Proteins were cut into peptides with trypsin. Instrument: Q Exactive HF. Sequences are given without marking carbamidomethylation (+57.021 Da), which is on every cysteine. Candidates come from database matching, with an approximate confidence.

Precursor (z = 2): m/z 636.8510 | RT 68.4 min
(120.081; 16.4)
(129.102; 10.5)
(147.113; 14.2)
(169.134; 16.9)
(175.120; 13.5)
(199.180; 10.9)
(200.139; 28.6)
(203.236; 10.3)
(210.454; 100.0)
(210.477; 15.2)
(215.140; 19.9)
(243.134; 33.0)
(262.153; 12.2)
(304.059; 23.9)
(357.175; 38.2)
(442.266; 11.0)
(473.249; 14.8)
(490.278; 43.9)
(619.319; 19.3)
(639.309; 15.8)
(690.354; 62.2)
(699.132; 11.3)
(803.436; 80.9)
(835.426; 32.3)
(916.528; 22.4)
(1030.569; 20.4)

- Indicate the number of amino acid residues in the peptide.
  A total of 11 residues.

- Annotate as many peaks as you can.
  F immonium 120.081
y1 175.120
a2 215.140
b2 243.134
b3 357.175
y4-NH3 473.249
y4 490.278
y5 619.319
y6 690.354
y7 803.436
y8 916.528
y9 1030.569

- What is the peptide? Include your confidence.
  LENILAEPFAR
Reliability: 99%